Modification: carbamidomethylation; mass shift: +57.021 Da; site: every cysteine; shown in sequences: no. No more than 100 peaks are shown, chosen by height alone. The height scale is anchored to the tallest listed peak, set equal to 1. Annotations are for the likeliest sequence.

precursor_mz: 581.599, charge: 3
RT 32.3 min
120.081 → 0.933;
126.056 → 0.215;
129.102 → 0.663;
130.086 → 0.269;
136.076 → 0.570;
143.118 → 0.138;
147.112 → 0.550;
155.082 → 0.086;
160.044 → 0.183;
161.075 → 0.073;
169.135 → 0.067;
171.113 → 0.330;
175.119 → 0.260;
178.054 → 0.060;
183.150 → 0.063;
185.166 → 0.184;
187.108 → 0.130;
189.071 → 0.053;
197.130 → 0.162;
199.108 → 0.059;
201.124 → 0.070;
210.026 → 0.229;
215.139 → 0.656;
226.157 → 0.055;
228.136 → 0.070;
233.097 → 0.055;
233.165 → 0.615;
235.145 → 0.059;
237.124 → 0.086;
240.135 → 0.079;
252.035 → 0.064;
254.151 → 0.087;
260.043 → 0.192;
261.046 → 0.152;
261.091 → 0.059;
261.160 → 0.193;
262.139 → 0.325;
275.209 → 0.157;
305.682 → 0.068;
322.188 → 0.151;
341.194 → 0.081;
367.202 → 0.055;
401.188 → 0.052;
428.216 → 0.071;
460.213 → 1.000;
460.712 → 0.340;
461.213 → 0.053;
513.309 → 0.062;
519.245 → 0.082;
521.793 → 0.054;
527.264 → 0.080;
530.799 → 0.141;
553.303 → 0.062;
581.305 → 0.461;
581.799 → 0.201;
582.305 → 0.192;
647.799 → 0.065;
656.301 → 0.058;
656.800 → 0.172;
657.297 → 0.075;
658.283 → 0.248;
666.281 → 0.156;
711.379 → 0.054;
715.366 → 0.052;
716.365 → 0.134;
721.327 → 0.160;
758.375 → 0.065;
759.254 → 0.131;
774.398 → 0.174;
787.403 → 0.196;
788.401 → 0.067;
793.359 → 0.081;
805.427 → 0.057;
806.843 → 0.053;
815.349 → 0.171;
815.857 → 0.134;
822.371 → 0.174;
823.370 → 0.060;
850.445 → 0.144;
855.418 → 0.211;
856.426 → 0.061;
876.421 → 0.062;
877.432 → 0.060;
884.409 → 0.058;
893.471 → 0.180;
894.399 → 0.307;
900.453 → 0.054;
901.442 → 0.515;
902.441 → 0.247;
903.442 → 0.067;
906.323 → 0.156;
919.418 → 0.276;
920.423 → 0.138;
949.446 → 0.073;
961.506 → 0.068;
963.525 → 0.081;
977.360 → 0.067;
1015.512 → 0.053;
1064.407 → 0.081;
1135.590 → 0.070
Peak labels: y1 147.112 | y3 341.194 | y5 527.264 | y6 656.301 | y7 793.359 | y8 894.399 | y12(2+) 656.800 | y13(2+) 721.327 | y15(2+) 815.349 | b2 171.113 | y1-H2O 129.102 | y1-NH3 130.086 | y12-H2O(2+) 647.799 | y15-NH3(2+) 806.843 | a2 143.118 | y12(2+) iso1 657.297 | y15(2+) iso1 815.857
Peptide call: IGMESSMITHEAN[Deamidated]GHK (confidence 95%)
Monoisotopic mass: 1741.7764 Da
Intensity explained: 20%
Backbone bonds with an ion: 10 of 15
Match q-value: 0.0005
Precursor neutral mass: 1741.775 Da

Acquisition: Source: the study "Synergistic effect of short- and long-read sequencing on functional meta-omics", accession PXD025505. enzyme=trypsin. Data acquired on Q Exactive HF.